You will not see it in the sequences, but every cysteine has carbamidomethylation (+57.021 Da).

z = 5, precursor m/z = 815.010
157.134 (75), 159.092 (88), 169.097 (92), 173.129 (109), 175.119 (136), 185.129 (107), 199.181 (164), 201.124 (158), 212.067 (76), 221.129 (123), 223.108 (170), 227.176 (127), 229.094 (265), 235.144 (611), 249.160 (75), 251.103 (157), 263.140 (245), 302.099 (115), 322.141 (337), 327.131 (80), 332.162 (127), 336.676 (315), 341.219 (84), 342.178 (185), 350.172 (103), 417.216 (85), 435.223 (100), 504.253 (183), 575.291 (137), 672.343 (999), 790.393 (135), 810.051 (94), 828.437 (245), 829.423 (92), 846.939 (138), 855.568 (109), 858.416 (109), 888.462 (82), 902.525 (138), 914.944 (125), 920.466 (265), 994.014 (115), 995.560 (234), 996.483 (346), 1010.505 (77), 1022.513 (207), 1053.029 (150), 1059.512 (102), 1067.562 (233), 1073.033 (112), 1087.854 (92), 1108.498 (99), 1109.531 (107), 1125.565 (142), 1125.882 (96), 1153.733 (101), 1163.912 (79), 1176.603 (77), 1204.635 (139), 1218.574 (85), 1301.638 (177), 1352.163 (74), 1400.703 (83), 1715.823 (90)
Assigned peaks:
y1	175.119
a2	235.144
b2	263.140
int SYA	322.141
b3-H2O	332.162
y7++	336.676
b3	350.172
int SYAL	435.223
y5	504.253
y6	575.291
y7	672.343
y9	828.437
y31+++	1087.854
Possible sequences:
1. YVSYALLSGDSSVLEDRCLNGLKETYSSLGVPASGNAR plus a sodium ion in place of a proton (+21.982 Da), site not determined, 40%
Neutral mass: 4070.014 Da

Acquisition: The protein sample was treated with trypsin for digestion. Spectrometer: Q Exactive.